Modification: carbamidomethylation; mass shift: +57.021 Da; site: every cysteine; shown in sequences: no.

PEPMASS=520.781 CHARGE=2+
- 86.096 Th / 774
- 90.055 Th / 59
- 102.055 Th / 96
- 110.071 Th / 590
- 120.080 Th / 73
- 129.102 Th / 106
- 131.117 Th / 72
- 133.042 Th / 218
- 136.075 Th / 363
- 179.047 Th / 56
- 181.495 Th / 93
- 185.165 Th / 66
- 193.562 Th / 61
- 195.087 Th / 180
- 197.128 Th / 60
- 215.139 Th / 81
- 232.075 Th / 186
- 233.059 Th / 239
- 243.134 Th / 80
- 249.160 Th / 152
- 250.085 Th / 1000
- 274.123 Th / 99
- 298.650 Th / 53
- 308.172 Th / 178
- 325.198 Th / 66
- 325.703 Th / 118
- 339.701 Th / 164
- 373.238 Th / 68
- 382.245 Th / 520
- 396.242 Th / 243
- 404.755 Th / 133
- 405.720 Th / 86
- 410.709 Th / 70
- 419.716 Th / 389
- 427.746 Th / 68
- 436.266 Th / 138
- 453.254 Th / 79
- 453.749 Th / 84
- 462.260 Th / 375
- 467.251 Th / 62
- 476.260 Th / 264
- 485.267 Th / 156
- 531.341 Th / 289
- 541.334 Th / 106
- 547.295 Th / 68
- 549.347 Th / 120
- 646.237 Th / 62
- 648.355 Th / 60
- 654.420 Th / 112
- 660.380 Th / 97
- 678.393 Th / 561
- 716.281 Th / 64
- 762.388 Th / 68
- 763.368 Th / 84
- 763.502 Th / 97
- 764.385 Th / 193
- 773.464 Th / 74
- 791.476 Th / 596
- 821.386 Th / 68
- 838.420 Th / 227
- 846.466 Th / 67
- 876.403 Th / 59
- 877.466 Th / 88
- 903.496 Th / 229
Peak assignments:
y2: 250.09
immonium L/I: 86.10
b7: 791.48
immonium H: 110.07
b6: 678.39
b5-H2O: 531.34
b8++: 476.26
b7++: 396.24
y8: 903.50
immonium C(cam): 133.04
y2-H2O: 232.08
b2: 195.09
b3: 308.17
b6++: 339.70
b4: 436.27
b5: 549.35
internal-IC: 274.12
b6-H2O: 660.38
immonium E: 102.06
internal-LE-CO: 215.14
internal-LE: 243.13
b7-H2O: 773.46
b8-H2O++: 467.25
y1: 90.06
Proposed sequence: HGLKLEICA (prob. 0.99)
Mods: only the fixed ones
Matched intensity: 56%
Organism: Toxoplasma gondii
Observed mass: 1039.547 Da
Stretches of unproven order: none

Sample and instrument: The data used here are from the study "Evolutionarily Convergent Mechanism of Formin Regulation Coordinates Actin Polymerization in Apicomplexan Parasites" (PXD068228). The sample under study is from Toxoplasma gondii ME49. Sample details: strain: ME49; extract: in-gel tryptic digest. Protein digestion was performed with trypsin. The measurements were made on Orbitrap Eclipse.